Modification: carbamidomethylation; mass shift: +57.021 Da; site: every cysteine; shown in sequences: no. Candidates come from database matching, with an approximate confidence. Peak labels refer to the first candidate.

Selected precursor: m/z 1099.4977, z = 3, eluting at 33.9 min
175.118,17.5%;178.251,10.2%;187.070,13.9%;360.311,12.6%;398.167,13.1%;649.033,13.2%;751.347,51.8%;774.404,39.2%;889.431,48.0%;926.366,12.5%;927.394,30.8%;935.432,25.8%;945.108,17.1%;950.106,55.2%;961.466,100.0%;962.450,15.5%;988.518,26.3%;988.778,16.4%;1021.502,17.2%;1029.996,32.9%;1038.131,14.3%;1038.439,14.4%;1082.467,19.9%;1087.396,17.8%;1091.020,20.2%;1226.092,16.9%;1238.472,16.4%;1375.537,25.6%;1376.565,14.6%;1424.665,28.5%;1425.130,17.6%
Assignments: {"y1 +R": 175.118, "y7": 774.404, "y8 +D": 889.431, "y18²⁺": 961.466, "y19²⁺ +H": 1029.996, "y22²⁺ +TYQ": 1226.092, "y26²⁺": 1424.665, "b2 +GE": 187.070, "b11": 1238.472, "b12 +H": 1375.537, "int DPGQ": 398.167}
Matches:
1. GEFDPGQDTYQHPPKDSSGQHVDVSPTSQR | 0.90
PTMs: none
Formula: C139H206N42O52
Monoisotopic mass: 3295.4766 Da
Cleavages seen: 8 of 29
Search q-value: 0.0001
Protein match: Aconitate hydratase, mitochondrial (ACO2, Q99798)
Protein positions: 535-564
Measured neutral mass: 3295.471 Da

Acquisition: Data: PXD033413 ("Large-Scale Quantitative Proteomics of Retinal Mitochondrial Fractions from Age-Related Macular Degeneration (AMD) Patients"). The biological source of the sample is Homo sapiens. Sample details: material: retinal pigment epithelium, organelle-enriched fraction; clinical group: no AMD (Minnesota Grading System stage 1). Proteins were subjected to digestion with trypsin. The experiment used Orbitrap Fusion Lumos as its mass spectrometer.